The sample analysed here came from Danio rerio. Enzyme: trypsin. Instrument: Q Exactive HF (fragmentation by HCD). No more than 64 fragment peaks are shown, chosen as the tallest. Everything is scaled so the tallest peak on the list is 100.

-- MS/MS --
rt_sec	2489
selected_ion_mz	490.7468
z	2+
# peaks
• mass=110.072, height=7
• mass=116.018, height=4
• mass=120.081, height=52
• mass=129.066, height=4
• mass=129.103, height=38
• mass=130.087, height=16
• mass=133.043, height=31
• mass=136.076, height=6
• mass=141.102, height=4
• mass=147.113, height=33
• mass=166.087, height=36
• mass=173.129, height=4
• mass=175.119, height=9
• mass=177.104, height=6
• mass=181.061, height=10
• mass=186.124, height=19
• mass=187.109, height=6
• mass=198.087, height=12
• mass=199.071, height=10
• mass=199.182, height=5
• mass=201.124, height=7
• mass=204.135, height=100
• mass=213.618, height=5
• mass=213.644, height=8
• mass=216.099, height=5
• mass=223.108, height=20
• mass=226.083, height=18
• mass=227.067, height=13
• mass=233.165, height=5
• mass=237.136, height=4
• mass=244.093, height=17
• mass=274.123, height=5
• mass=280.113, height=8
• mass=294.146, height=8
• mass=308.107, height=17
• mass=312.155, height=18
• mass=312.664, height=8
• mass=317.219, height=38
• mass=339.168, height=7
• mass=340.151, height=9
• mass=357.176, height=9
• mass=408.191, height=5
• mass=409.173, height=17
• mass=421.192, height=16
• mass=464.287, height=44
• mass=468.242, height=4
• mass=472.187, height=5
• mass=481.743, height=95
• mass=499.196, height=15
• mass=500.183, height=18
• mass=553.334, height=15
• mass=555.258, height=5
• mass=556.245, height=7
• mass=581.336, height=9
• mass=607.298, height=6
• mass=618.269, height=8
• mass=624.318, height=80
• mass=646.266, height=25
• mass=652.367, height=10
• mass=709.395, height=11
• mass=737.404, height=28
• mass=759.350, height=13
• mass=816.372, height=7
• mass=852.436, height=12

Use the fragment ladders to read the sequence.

A precursor at m/z 490.7468 with charge 2+ means a neutral mass of 979.479 Da.

Here is the y series, read from the C-terminus and starting from water plus a proton (19.018):
y1 147.113: +128.095 = K
y2 204.135: +57.022 = G
y3 317.219: +113.084 = L/I
y4 464.287: +147.068 = F
y5 624.318: +160.031 = C(+57.02)
y6 737.404: +113.086 = L/I
y7 852.436: +115.032 = D
The gap from the last y ion to the whole peptide (MH+) is 128.05, which corresponds to Q

Reading from the N-terminal end, the b series starts at a proton (1.007):
b2 244.093: +243.086 = a gap that may be D + Q, or E + N, or G + W (this step gives no order)
b3 357.176: +113.083 = L/I

Spectrum assigned to QDIC[Carbamidomethyl]FLGK (calc. 979.480 Da). Caveat: nothing in these steps tells L from I.

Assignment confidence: 99%
Labelled peaks: imm F (120.081), y1-H2O (129.103), y1-NH3 (130.087), imm C(cam) (133.043), y1 (147.113), y2-H2O (186.124), y2-NH3 (187.109), y2 (204.135), a2 (216.099), b2-H2O (226.083), b2-NH3 (227.067), b2 (244.093), int IC[Carbamidomethyl] (274.123), int C[Carbamidomethyl]F-CO (280.113), int C[Carbamidomethyl]F (308.107), y5++ (312.664), y3 (317.219), b3-H2O (339.168), b3-NH3 (340.151), b3 (357.176), int IC[Carbamidomethyl]F (421.192), y4 (464.287), prec-H2O++ (481.743), b4-H2O (499.196), b4-NH3 (500.183), y5-NH3 (607.298), y5 (624.318), b5-H2O (646.266), y6 (737.404), b6-H2O (759.350), b7-H2O (816.372), y7 (852.436)